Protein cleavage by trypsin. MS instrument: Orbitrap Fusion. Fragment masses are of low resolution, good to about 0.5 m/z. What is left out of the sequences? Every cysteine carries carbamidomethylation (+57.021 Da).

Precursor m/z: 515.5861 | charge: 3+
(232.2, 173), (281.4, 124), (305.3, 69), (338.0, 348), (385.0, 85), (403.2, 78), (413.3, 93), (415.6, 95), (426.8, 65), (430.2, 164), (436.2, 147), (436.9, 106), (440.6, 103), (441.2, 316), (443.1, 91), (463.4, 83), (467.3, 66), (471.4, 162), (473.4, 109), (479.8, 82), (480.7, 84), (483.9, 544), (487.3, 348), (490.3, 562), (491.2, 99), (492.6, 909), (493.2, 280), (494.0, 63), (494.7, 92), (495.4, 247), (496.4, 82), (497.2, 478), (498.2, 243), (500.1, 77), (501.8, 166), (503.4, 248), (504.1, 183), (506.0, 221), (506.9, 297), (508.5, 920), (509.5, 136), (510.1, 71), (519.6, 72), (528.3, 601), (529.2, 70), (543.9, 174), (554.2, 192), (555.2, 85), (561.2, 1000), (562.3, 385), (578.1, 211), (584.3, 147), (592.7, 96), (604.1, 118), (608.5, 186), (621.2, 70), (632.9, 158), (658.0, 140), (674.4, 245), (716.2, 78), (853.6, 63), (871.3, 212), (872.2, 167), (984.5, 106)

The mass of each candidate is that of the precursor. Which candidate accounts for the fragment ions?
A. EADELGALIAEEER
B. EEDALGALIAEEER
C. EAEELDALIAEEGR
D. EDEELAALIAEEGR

C: EAEELDALIAEEGR. Matched b and y ions per candidate: 5 for A, 5 for B, 12 for C and 10 for D.

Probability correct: 99%
Assigned peaks: 232.2 y2 | 490.3 y4 | 561.2 y5 | 281.4 y5^2+ | 674.4 y6 | 338.0 y6^2+ | 430.2 y8^2+ | 487.3 y9^2+ | 543.9 y10^2+ | 608.5 y11^2+ | 871.3 b8 | 436.2 b8^2+ | 984.5 b9 | 492.6 b9^2+ | 528.3 b10^2+ | 592.7 b11^2+ | 441.2 b4-H2O | 554.2 b5-H2O | 853.6 b8-H2O | 483.9 b9-H2O^2+ | 519.6 b10-H2O^2+ | 491.2 y4 iso1 | 555.2 b5-H2O iso1 | 562.3 y5 iso1